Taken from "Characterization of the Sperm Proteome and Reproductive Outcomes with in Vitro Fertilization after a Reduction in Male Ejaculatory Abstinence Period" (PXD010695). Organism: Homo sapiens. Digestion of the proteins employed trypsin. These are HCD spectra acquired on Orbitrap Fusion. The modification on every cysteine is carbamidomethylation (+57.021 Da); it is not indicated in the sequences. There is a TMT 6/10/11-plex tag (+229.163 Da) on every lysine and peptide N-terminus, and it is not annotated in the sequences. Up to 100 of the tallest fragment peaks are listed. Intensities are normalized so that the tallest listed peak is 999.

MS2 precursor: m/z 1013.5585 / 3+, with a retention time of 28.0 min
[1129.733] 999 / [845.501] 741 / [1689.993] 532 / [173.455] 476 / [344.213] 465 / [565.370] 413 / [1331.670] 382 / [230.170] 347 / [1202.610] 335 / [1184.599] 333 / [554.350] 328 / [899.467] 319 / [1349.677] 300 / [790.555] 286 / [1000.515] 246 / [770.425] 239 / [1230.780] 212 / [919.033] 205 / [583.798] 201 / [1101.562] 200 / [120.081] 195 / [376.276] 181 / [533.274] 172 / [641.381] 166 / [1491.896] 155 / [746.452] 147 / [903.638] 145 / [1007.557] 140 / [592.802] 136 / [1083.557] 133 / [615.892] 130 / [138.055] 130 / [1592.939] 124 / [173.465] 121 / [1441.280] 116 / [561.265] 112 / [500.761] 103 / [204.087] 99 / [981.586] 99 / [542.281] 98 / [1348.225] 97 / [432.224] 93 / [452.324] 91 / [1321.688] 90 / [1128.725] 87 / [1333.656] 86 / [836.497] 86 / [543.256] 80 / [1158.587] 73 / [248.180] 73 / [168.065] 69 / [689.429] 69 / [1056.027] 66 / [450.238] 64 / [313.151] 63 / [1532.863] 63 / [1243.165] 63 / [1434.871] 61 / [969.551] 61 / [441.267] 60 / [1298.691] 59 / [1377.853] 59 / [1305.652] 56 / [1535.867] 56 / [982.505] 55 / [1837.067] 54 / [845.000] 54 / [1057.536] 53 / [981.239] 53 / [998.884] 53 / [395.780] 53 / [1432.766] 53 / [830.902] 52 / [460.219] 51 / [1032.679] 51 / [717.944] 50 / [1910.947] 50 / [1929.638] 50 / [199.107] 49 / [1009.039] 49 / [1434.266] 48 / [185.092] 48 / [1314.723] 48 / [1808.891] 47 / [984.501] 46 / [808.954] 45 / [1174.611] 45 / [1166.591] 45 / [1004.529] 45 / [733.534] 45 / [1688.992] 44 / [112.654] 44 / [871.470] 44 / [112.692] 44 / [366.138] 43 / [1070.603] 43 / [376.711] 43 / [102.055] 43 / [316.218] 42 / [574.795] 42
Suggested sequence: NPISEETTTFPTGGFTPEIGKK (near certain, 99%)
Modifications: only the fixed ones | Monoisotopic mass: 3037.6581 Da | Precursor error: -1.4 ppm | Explained intensity: 73% | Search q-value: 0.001 | Source protein: Sperm equatorial segment protein 1 (SPESP1, Q6UW49) | Protein's organism: Homo sapiens | Termini: one end was not made by the enzyme | Order taken from the database: none
Fragment annotation: y1 376.28, y2 733.53, y3 790.56, y3 2+ 395.78, y4 903.64, y4 2+ 452.32, y5 1032.68, y6 1129.73, y6 2+ 565.37, y7 1230.78, y7 2+ 615.89, y8 1377.85, y8 2+ 689.43, y9 1434.87, y9 2+ 717.94, y10 1491.90, y10 2+ 746.45, y11 1592.94, y12 1689.99, y12 2+ 845.50, y13 1837.07, y13 2+ 919.03, y14 2+ 969.55, y16 2+ 1070.60, y19 2+ 1243.17, y21 2+ 1348.23, b1 344.21, b2 441.27, b3 554.35, b4 641.38, b5 770.43, b6 899.47, b7 1000.52, b8 1101.56, b9 1202.61, b10 1349.68, b15 1808.89, y12-H2O 2+ 836.50, b7-H2O 982.51, b8-H2O 1083.56, b9-H2O 1184.60, b10-H2O 1331.67, a1 316.22, a6 871.47, a9 1174.61, a10 1321.69, p-H2O 3+ 1007.56, PT internal 199.11, PTGG internal 313.15, PTGGF internal 460.22, PTGGFT internal 561.27, immonium E 102.06, immonium F 120.08, cleaved tag 230.17